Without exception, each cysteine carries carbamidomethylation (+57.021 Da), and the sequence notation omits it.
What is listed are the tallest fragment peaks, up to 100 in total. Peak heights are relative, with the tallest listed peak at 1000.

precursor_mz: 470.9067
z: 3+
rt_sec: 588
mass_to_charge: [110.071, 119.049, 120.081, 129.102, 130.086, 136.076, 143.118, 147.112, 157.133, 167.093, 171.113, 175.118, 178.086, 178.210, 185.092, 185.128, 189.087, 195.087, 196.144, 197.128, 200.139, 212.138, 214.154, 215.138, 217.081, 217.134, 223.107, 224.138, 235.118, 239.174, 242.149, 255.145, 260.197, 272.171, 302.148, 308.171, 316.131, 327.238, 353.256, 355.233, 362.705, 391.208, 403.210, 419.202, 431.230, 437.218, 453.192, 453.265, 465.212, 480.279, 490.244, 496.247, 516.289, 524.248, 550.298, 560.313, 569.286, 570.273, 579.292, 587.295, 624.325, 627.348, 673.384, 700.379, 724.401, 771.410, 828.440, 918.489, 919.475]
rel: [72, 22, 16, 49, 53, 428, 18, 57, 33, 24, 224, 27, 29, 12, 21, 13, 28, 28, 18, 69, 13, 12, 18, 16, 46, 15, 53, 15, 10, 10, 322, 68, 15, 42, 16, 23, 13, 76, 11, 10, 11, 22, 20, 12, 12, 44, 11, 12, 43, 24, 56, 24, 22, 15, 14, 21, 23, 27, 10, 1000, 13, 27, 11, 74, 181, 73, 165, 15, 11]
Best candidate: YSELGHPFGYLK (confidence 0.99)
Modified residues: none | Theoretical neutral mass: 1409.6980 Da | Bond coverage: 9 of 11 | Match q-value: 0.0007 | Order not shown by the fragments: S2-E3, G9-Y10
Explained peaks: immonium Y (136.076); y6 (724.401); immonium H (110.071); y1 (147.112); y1-NH3 (130.086); a2 (223.107); y1-H2O (129.102); int PFGY (465.212); y5 (627.348); y4 (480.279); int LGH (308.171); y9 2+ (516.289); int PFG (302.148); immonium F (120.081); y2 (260.197); y8 (918.489); y11 2+ (624.325); y7 2+ (431.230); y6 2+ (362.705)

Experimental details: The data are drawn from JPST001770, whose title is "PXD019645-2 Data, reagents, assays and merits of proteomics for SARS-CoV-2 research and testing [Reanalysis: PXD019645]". The digesting enzyme was trypsin. Run on Orbitrap Fusion Lumos.